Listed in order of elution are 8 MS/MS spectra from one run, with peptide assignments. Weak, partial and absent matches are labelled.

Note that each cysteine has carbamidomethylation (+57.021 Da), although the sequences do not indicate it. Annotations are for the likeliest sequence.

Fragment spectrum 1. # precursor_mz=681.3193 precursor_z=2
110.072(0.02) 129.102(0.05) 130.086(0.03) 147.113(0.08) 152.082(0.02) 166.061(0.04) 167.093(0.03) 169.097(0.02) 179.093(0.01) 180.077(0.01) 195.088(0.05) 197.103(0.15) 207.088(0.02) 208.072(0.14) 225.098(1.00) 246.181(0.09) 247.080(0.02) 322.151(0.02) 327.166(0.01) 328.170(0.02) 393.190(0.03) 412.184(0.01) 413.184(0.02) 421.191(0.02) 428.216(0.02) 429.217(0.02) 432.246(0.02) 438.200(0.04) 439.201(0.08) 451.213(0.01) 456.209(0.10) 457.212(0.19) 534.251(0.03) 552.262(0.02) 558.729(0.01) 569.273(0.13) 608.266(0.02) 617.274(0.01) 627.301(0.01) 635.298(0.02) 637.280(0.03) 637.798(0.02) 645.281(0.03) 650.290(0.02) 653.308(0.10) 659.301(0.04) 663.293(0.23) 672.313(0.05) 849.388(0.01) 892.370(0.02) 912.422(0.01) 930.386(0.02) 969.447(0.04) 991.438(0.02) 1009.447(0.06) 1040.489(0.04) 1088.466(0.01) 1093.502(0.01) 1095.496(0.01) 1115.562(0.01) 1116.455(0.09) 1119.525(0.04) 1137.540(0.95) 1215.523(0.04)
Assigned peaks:
- 110.07: H immonium
- 129.10: y1-18
- 130.09: y1-17
- 147.11: y1
- 169.10: PA internal
- 197.10: a2
- 207.09: b2-18
- 225.10: b2
- 246.18: y2
- 322.15: b3
- 327.17: PAGT internal
- 393.19: b4
- 432.25: y4
- 456.21: PAGTE internal
- 558.73: b11^2+
- 569.27: y11^2+
- 608.27: b12^2+
- 637.80: y12^2+
- 672.31: precursor-18^2+
- 912.42: y8
- 930.39: b9
- 969.45: y9
- 1040.49: y10
- 1088.47: a11
- 1116.46: b11
- 1119.53: y11-18
- 1137.54: y11
- 1215.52: b12
Possible peptides:
1) SHPAGTEVEGEVK and a sodium ion in place of a proton (+21.982 Da), position not fixed by the fragments (high, 90%)

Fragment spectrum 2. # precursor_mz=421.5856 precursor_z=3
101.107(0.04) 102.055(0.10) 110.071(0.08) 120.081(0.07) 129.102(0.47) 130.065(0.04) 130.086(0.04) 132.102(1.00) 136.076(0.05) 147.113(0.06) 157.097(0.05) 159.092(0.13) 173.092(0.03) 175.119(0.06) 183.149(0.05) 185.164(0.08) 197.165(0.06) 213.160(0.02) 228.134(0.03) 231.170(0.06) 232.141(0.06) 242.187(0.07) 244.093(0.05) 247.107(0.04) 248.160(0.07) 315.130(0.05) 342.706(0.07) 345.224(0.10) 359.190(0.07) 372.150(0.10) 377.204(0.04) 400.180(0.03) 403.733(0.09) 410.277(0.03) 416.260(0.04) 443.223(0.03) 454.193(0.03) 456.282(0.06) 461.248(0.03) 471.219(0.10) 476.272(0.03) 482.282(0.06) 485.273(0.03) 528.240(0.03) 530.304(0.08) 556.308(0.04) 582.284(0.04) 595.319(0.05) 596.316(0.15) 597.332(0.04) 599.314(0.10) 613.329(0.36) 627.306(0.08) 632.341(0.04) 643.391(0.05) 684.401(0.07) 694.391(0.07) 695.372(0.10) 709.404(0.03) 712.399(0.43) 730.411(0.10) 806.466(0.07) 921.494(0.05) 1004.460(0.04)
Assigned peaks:
- 101.11: a1
- 110.07: H immonium
- 175.12: y1
- 242.19: b2
- 345.22: y3
- 403.73: y7^2+
- 456.28: b4
- 461.25: y8^2+
- 482.28: y4
- 596.32: y5
- 709.40: y6
- 806.47: y7
- 921.49: y8
Possible peptides:
1) KLVDPLNHAVR as its M+1 isotope (very high, 99%)
Mods: none
Matched intensity: 15%
Residues whose order the peaks leave open: K1-L2, A9-V10

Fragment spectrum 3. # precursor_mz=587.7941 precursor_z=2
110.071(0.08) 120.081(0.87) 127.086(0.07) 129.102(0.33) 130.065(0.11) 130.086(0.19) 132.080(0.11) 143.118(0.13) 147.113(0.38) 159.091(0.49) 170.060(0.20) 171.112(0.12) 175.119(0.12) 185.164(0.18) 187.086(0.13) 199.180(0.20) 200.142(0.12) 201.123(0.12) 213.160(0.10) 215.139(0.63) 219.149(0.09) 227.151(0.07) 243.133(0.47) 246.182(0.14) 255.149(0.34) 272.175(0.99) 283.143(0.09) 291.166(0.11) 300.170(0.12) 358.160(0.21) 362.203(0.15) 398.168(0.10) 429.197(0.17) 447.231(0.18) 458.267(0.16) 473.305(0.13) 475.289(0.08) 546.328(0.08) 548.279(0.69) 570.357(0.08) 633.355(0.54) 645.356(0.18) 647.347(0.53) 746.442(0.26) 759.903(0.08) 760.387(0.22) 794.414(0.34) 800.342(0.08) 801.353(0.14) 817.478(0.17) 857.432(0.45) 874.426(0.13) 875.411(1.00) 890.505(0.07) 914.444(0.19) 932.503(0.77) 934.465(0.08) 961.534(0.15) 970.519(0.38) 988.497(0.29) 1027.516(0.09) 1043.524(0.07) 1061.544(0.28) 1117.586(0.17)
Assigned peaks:
- 129.10: y1-18
- 130.09: y1-17
- 147.11: y1
- 159.09: W immonium
- 246.18: y2
- 272.18: a2
- 300.17: b2
- 473.31: y4
- 645.36: y6
- 760.39: y7
- 875.41: y8
- 988.50: y9
Possible peptides:
1) WIDDGN(deam)NIVK (high, 90%)
2) WIDDGNN(deam)IVK (very low, 5%)
Localization is not certain.
Mods: deamidation on N6
Mass error: +6.0 ppm
Matched intensity: 28%
Residues whose order the peaks leave open: G5-N6, N7-I8

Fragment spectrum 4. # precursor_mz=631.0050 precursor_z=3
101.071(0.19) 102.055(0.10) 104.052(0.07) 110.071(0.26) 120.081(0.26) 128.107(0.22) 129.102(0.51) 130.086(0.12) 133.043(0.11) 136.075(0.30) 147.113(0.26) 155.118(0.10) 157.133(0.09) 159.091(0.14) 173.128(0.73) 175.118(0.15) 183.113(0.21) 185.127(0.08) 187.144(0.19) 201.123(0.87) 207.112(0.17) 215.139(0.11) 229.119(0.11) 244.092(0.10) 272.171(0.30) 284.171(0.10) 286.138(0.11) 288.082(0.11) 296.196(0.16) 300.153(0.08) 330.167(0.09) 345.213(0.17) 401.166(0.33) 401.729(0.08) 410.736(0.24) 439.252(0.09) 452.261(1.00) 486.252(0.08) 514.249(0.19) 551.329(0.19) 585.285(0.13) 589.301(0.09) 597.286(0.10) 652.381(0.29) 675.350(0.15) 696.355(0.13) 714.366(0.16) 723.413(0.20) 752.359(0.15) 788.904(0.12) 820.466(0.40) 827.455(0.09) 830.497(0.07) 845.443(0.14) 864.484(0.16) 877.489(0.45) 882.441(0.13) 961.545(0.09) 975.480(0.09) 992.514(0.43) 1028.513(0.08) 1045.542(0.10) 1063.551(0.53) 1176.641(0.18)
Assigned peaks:
- 102.06: E immonium
- 110.07: H immonium
- 129.10: y1-18
- 130.09: y1-17
- 147.11: y1
- 157.13: LA-28 internal
- 173.13: a2
- 183.11: b2-18
- 185.13: LA internal
- 187.14: TL-28 internal
- 201.12: b2
- 215.14: TL internal
- 229.12: LD internal
- 244.09: ADG internal
- 284.17: y2
- 286.14: LDG internal
- 296.20: b3-18
- 300.15: LAD internal
- 330.17: TLD internal
- 401.17: DGEV internal
- 401.73: y8-18^2+
- 410.74: y8^2+
- 439.25: y9^2+
- 452.26: y4
- 486.25: b5
- 551.33: y5
- 597.29: b6-18
- 652.38: y6
- 696.36: b7-18
- 714.37: b7
- 723.41: y7
- 788.90: y16^2+
- 820.47: y8
- 827.46: b8
- 845.44: y17^2+
- 877.49: y9
- 975.48: y10-17
- 992.51: y10
- 1045.54: y11-18
- 1063.55: y11
- 1176.64: y12
Possible peptides:
1) VTLDGEVLADGPATVPAHK as its M+1 isotope (moderate, 75%)
2) VTLDGDLLADGPATVPAHK as its M+1 isotope (very low, 15%)
The evidence is split between these peptides.

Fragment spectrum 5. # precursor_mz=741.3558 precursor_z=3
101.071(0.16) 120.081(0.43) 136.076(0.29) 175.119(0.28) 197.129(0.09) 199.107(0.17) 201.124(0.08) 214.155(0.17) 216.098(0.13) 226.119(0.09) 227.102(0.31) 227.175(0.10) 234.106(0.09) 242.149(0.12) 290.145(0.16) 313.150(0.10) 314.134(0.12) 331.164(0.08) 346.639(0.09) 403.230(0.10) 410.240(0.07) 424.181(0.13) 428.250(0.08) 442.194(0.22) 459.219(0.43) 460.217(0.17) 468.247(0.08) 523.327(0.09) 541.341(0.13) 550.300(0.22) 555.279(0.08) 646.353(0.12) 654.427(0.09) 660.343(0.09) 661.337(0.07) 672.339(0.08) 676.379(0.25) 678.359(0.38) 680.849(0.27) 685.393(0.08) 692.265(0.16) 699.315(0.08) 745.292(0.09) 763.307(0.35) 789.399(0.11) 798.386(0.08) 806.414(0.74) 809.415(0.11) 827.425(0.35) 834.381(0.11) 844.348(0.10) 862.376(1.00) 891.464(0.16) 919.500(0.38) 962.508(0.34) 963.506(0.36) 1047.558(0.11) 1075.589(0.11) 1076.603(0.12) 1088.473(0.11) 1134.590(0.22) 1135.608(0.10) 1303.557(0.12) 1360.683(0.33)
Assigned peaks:
- 101.07: Q immonium
- 120.08: F immonium
- 175.12: y1
- 197.13: VP internal
- 199.11: PE-28 internal
- 214.16: QI-28 internal
- 216.10: SQ internal
- 227.10: PE internal
- 242.15: QI internal
- 290.15: y2
- 314.13: PES internal
- 403.23: y3
- 442.19: PESQ internal
- 550.30: y4
- 555.28: PESQI internal
- 660.34: y5-18
- 661.34: y5-17
- 672.34: y11-17^2+
- 678.36: y5
- 680.85: y11^2+
- 692.27: b7
- 699.32: b8-64
- 745.29: b8-18
- 763.31: b8
- 806.41: y6
- 834.38: a9
- 862.38: b9
- 919.50: y7
- 1047.56: y8
- 1088.47: b11
- 1134.59: y9
- 1303.56: b13
- 1360.68: y11
Possible peptides:
1) PADGFM(ox)GAVPESQIQQFIDR (high, 90%)
Mods: oxidation on M6
Mass error: -0.8 ppm
Matched intensity: 62%
Residues whose order the peaks leave open: P1-G7, P10-E11

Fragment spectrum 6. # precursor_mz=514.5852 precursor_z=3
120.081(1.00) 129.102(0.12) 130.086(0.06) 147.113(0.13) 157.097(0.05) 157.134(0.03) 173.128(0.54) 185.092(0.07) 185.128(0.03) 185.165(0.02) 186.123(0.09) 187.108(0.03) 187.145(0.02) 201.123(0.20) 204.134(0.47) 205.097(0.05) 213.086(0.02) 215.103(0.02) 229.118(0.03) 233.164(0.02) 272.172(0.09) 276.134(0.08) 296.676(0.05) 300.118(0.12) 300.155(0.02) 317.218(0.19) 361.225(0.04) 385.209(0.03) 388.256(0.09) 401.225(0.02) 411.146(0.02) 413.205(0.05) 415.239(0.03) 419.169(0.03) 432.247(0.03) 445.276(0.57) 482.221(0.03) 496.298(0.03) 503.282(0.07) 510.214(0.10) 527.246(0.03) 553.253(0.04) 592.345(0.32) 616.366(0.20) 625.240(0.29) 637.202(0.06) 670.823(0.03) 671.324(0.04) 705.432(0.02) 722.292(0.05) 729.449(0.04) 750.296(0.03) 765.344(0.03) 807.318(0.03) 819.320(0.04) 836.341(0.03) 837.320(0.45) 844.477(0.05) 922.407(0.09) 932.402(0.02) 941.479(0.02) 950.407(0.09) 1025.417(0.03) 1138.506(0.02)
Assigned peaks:
- 120.08: F immonium
- 129.10: y1-18
- 130.09: y1-17
- 147.11: y1
- 157.13: LA-28 internal
- 173.13: a2
- 185.09: DP-28 internal
- 185.13: LA internal
- 186.12: y2-18
- 187.11: y2-17
- 201.12: b2
- 204.13: y2
- 205.10: FG internal
- 213.09: DP internal
- 215.10: VD internal
- 229.12: DI internal
- 276.13: FGA internal
- 296.68: y6^2+
- 317.22: y3
- 388.26: y4
- 411.15: b4
- 445.28: y5
- 482.22: a5
- 510.21: b5
- 592.35: y6
- 625.24: b6
- 705.43: y7
- 722.29: b7
- 837.32: b8
- 922.41: a9
- 932.40: b9-18
- 950.41: b9
Possible peptides:
1) SLADVDPDIFGAIGK + an aluminium ion in place of three protons (+23.958 Da) (site open) (high, 90%)

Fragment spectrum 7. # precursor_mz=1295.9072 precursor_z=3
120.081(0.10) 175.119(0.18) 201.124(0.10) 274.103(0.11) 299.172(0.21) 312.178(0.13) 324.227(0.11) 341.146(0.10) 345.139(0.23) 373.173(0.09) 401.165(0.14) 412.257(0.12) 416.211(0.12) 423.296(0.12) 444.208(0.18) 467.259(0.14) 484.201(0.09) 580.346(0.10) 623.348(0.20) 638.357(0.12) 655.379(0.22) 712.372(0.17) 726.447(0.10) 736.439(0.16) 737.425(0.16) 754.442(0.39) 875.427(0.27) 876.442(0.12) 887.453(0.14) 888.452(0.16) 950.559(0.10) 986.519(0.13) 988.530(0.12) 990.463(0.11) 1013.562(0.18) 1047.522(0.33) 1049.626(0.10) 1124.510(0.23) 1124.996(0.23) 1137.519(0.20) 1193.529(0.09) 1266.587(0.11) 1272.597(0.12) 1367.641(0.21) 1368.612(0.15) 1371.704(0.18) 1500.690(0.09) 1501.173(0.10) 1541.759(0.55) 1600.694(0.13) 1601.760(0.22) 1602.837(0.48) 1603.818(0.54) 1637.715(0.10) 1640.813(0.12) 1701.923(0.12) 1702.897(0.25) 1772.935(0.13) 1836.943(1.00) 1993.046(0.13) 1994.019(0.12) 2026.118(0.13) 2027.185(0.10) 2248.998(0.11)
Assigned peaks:
- 120.08: F immonium
- 175.12: y1
- 201.12: b2
- 312.18: y2
- 373.17: b4
- 416.21: a5
- 444.21: b5
- 712.37: y6
- 875.43: y7
- 990.46: y8
- 1124.51: y19^2+
- 1137.52: y9
- 1266.59: y10
- 1367.64: y11
Possible peptides:
1) VTGDAPNETGTEVSFMPSTDTFTMTEFDYGTLEHR as its M+2 isotope (moderate, 80%)
2) VTGDAPN(deam)ETGTEVSFMPSTDTFTMTEFDYGTLEHR as its M+1 isotope (very low, 5%)
The 1 Da shift has two readings: isotope or deamidation.

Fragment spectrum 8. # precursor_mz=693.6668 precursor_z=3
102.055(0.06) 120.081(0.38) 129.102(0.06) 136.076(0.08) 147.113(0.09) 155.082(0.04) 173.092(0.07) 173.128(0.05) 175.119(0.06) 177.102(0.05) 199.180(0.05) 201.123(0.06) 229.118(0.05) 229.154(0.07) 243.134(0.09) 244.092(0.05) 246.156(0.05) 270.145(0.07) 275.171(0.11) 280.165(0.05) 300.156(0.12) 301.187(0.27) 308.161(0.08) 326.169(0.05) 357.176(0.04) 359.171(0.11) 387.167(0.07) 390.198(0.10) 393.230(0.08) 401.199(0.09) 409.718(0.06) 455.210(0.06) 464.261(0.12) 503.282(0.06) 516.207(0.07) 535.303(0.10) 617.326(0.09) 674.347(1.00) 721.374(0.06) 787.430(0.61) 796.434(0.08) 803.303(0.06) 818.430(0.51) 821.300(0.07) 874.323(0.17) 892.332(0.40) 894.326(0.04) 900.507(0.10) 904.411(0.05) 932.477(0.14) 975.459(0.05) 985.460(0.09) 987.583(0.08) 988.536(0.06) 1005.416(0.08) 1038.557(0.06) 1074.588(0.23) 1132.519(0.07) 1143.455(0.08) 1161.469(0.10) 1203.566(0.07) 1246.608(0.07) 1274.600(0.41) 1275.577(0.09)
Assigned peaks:
- 102.06: a1
- 120.08: F immonium
- 129.10: y1-18
- 147.11: y1
- 173.09: a2
- 201.12: y2-17
- 229.12: LD internal
- 244.09: DGA internal
- 275.17: y3
- 300.16: DAI internal
- 357.18: LDGA internal
- 387.17: b4-18
- 390.20: y4
- 503.28: y5
- 516.21: b5-18
- 617.33: y6
- 674.35: y7
- 787.43: y8
- 821.30: b8
- 874.32: b9-18
- 892.33: b9
- 900.51: y9
- 1005.42: b10
- 1074.59: y11
- 1161.47: b12-18
Possible peptides:
1) EAGFEGDDAISSLLGNLDGAK (very high, 99%)
Mods: none
Mass error: -0.9 ppm
Matched intensity: 53%
Residues whose order the peaks leave open: E1-D8, G19-A20

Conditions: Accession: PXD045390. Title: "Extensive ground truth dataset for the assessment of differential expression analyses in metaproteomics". The protease used was trypsin. Instrument: Orbitrap Exploris 480 (fragmentation by HCD).